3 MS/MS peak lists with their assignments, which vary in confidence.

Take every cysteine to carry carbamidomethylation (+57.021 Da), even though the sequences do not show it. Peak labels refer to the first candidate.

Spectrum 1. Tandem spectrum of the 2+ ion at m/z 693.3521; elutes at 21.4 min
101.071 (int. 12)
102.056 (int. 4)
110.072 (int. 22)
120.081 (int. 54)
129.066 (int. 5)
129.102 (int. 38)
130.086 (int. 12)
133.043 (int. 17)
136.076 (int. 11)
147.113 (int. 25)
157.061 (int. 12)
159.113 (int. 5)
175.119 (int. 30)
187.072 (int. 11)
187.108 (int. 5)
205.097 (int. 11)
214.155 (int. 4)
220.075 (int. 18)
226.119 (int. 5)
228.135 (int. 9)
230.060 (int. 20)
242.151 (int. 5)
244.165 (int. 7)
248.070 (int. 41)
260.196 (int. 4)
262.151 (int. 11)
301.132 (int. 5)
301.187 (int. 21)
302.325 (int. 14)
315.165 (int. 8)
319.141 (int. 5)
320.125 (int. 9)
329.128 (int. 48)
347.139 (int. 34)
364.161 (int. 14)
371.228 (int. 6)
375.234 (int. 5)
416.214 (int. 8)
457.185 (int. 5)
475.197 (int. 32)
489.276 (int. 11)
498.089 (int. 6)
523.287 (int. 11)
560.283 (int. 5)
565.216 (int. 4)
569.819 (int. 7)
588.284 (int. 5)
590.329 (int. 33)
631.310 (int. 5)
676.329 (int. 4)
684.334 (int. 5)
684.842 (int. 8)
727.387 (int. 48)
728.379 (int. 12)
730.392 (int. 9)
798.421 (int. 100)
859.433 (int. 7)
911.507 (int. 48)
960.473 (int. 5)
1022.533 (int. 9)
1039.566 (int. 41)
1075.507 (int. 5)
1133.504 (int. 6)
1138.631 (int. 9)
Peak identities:
ion	m/z
y1 +R	175.119
y2 +S	262.151
y3 +L	375.234
y4 +N	489.276
y5 +T	590.329
y6 +H	727.387
y7 +A	798.421
y8 +I	911.507
y9 +Q	1039.566
y10 +V	1138.631
y10++	569.819
b2 +CS	248.070
b3 +V	347.139
b4 +Q	475.197
b5 +I	588.284
y9-NH3	1022.533
b2-H2O	230.060
b3-H2O	329.128
b4-H2O	457.185
a1	133.043
a2	220.075
a3	319.141
a5	560.283
precursor-NH3++	684.842
internal-SV-CO	159.113
internal-SV	187.108
internal-QI-CO	214.155
internal-VQ	228.135
internal-QI	242.151
internal-SVQ	315.165
internal-TNLS	416.214
Q immonium	101.071
H immonium	110.072
Candidate: CSVQIAHTNLSR [very strong]
Calculated mass: 1384.6881 Da
Source protein: Serine/threonine-protein phosphatase 2A 55 kDa regulatory subunit B (QR46_3540, A0A132NQW5)
Residues the ladder does not order: C1-S2

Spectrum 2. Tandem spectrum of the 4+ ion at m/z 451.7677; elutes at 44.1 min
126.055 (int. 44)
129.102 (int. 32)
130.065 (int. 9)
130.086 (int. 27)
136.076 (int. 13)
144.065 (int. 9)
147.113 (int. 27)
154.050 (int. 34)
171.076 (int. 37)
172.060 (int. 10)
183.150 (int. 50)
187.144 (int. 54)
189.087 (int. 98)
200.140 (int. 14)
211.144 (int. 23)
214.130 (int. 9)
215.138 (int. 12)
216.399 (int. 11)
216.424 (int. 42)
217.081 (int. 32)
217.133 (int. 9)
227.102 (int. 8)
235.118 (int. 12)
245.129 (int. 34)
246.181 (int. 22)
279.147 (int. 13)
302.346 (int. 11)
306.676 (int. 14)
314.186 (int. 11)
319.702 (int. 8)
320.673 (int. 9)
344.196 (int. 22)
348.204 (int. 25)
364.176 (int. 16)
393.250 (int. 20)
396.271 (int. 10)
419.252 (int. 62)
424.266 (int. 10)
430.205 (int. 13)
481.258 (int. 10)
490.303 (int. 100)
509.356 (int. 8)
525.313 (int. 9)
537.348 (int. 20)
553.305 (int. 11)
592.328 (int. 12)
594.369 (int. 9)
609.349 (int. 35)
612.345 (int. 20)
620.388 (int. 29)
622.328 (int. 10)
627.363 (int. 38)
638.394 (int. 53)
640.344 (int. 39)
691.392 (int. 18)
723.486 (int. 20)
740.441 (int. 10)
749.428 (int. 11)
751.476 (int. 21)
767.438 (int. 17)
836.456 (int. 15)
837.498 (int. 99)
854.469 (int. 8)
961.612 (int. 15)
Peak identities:
ion	m/z
y1 +K	147.113
y2 +V	246.181
y3 +F	393.250
y4 +P	490.303
y5 +H	627.363
y5++	314.186
y6 +I	740.441
y7 +P	837.498
y7++	419.252
b2 +SE	217.081
b4 +GR	430.205
b6 +PL	640.344
b6++	320.673
b8 +IT	854.469
y1-H2O	129.102
y1-NH3	130.086
b6-H2O	622.328
b8-H2O	836.456
a2	189.087
a6	612.345
internal-PL-CO	183.150
internal-IT-CO	187.144
internal-PL	211.144
internal-GR	214.130
internal-IT	215.138
internal-PF-CO	217.133
internal-HP	235.118
internal-PF	245.129
internal-PFV	344.196
internal-PIH	348.204
internal-GRPL	424.266
internal-HPFV	481.258
internal-PIHPF	592.328
internal-PIHPFV	691.392
Candidate: SEGRPLITLPIHPFVK [moderate]; or SEGRPLITIPIHPFVK [very weak]

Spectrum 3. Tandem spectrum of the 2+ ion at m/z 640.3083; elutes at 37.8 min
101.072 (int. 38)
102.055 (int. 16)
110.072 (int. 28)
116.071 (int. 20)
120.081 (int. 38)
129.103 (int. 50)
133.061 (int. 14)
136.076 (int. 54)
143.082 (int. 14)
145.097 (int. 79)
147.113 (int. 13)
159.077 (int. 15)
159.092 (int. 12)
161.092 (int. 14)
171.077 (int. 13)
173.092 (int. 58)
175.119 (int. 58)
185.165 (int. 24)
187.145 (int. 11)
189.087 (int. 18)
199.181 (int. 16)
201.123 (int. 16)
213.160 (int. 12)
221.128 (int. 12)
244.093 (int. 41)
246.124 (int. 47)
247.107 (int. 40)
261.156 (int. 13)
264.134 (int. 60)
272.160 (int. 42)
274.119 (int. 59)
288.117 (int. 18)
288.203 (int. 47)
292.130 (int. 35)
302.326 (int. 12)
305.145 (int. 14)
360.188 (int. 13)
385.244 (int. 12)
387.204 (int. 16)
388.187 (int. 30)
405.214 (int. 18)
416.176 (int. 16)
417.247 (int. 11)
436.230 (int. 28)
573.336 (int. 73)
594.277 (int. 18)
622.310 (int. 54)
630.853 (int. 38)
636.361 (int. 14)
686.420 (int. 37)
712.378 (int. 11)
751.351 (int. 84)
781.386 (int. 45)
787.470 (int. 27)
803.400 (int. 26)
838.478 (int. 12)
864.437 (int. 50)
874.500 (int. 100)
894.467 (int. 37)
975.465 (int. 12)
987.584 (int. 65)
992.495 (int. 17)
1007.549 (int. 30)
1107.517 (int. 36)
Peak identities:
ion	m/z
y1 +R	175.119
y3 +NF	436.230
y4 +W	622.310
y5 +E	751.351
y6 +I	864.437
y7 +Q	992.495
y8 +D	1107.517
b2 +TA	173.092
b3 +D	288.117
b4 +Q	416.176
y7-NH3	975.465
a2	145.097
Q immonium	101.072
E immonium	102.055
F immonium	120.081
W immonium	159.092
Candidate: TADQIEWNFR [very strong]
Calculated mass: 1278.5993 Da
Source protein: Serine/threonine-protein phosphatase 2A 55 kDa regulatory subunit B (QR46_3540, A0A132NQW5)
Residues the ladder does not order: T1-A2, N8-F9
Likely interfering peptide: QYISTIGVEIR/2 at m/z 639.86, with y2 288.203, b2 292.130, b3 405.214, y3 417.247, y5 573.336, y6 686.420, y7 787.470, y8 874.500, y9 987.584

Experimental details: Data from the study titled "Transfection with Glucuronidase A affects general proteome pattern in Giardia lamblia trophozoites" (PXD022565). The sample originates from Giardia duodenalis assemblage B. Sample conditions: strain: WBC6; material: trophozoites; genotype: wild type (untransfected); medium: modified TYI-S-33. The peptides come from proteins digested with trypsin. Acquisition details: instrument Q Exactive HF, fragmentation HCD.